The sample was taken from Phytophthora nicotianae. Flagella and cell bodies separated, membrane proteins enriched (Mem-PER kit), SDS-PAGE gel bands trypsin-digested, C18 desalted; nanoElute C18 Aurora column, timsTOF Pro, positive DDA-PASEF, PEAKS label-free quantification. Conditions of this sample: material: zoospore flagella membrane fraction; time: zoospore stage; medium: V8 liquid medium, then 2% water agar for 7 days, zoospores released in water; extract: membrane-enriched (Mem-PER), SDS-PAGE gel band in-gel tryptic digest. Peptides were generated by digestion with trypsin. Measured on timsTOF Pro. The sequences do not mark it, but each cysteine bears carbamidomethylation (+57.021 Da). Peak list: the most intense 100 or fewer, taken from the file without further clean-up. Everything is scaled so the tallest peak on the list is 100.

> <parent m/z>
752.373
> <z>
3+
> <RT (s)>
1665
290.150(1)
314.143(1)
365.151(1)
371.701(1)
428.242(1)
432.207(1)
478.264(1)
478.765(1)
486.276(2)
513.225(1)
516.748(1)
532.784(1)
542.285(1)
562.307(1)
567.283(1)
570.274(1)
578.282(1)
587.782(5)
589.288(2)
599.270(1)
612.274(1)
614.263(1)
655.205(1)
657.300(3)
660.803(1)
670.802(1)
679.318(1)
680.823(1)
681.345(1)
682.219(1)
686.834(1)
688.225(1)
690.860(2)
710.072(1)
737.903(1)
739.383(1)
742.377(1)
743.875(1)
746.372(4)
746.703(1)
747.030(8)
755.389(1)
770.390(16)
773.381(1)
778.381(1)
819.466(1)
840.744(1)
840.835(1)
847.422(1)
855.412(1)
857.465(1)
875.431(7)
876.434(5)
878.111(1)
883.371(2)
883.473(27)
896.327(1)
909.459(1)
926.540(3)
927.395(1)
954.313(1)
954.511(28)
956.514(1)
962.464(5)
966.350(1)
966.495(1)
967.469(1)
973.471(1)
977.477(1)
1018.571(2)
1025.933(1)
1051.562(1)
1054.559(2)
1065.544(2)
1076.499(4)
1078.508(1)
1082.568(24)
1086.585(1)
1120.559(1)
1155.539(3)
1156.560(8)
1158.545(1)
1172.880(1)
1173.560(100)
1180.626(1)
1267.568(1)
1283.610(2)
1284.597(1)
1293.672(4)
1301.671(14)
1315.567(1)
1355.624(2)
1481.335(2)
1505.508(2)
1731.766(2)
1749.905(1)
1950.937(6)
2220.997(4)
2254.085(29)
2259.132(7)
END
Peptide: M[+15.9949]VHVSSLLAQPNSPSEWAASK
Match probability: 0.99
Modified residues: oxidation on M1
Chemical formula: C98H155N27O32S
Theoretical neutral mass: 2254.1052 Da
Cleavages seen: 13 of 20
Measured neutral mass: 2254.097 Da
Annotation:
m/z 532.784: b10-H2O²⁺
m/z 562.307: y5
m/z 570.274: b5
m/z 578.282: y11-H2O²⁺
m/z 657.300: b6
m/z 686.834: y13²⁺
m/z 690.860: b13²⁺
m/z 739.383: b14²⁺
m/z 746.372: precursor-H2O³⁺
m/z 746.703: precursor-H2O³⁺+i
m/z 770.390: b7
m/z 778.381: y7
m/z 847.422: b16²⁺
m/z 875.431: y8
m/z 876.434: y8+i
m/z 883.473: b8
m/z 954.511: b9
m/z 962.464: y9
m/z 967.469: b18-NH3²⁺
m/z 1018.571: b10-CH4SO
m/z 1054.559: y20²⁺
m/z 1065.544: b10-NH3
m/z 1076.499: y10
m/z 1082.568: b10
m/z 1155.539: y11-H2O
m/z 1173.560: y11
m/z 1283.610: y12-H2O
m/z 1284.597: y12-NH3
m/z 1293.672: b12
m/z 1355.624: y13-NH3
m/z 1950.937: b18